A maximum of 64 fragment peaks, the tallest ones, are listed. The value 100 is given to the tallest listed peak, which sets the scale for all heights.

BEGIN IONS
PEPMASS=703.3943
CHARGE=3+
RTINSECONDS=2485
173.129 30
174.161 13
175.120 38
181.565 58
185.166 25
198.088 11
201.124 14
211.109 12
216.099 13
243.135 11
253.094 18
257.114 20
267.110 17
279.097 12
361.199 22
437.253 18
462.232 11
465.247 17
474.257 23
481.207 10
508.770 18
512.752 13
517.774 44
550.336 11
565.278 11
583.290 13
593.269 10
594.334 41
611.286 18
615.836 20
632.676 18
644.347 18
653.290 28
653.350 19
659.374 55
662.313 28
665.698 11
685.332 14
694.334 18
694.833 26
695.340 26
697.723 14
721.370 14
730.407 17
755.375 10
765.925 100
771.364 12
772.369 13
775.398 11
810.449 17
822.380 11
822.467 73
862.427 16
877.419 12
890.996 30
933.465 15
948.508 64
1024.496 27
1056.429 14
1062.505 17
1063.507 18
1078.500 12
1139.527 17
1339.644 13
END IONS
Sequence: LVDHIATRPK[Acetyl]NLYEK[Acetyl]AR
Match probability: 35%
Peak identities: {"y1": 175.120, "y11++": 730.407, "y12++": 765.925, "y13++": 822.467, "y14++": 890.996, "y14+++": 594.334, "y15++": 948.508, "y15+++": 632.676, "y16+++": 665.698, "b4": 465.247, "a2": 185.166, "a4": 437.253, "precursor-NH3+++": 697.723}

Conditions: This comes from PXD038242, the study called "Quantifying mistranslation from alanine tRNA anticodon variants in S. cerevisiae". Species of origin: Saccharomyces cerevisiae. Experimental condition: material: cells; medium: medium lacking leucine and uracil. Peptides were produced with trypsin as the protease. Data were collected with HCD fragmentation on Orbitrap Eclipse.